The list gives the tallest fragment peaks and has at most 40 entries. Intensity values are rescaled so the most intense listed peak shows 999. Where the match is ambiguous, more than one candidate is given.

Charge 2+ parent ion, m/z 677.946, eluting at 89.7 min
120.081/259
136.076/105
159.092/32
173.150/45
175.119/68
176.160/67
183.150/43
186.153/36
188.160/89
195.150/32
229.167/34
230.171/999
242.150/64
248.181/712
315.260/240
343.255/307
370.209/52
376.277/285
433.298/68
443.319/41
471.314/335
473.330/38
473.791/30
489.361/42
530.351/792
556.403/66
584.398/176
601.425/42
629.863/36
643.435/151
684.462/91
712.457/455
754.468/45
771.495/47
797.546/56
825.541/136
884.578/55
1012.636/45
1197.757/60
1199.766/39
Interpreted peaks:
ion	m/z
tag ion	230.171
y3	530.351
b4	712.457
b2	471.314
b1	343.255
y1	376.277
a1	315.260
b3	584.398
y4	643.435
b5	825.541
a4	684.462
y2	433.298
a3	556.403
internal-QL	242.150
a5	797.546
y6	884.578
internal-QLQ	370.209
y5	771.495
y5-NH3	754.468
y7	1012.636
a2	443.319
Interpretation: (+229.16)-IQLQLPGK(+229.16) (very high, 99%)
Modified residues: a TMT 6/10/11-plex tag on the N-terminus and a TMT 6/10/11-plex tag on K8
Chemical formula: C57[13C]8H113N13[15N]2O15
Calculated monoisotopic mass: 1353.8750 Da
Share of listed intensity explained: 71%
Backbone bonds with an ion: 7 of 7
From protein: Rho guanine nucleotide exchange factor 10 (Arhgef10, Q8C033)
Protein positions: 787-794
Taxon: Mus musculus
Residues the ladder does not order: none

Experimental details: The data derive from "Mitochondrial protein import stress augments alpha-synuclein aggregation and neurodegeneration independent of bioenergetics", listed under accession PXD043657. The sample was taken from Mus musculus. Recorded for this sample: material: spinal cord, Triton X-100 insoluble fraction; extract: 0.5% Triton X-100 insoluble fraction. Proteins were subjected to digestion with trypsin. Which instrument? Orbitrap Fusion Lumos.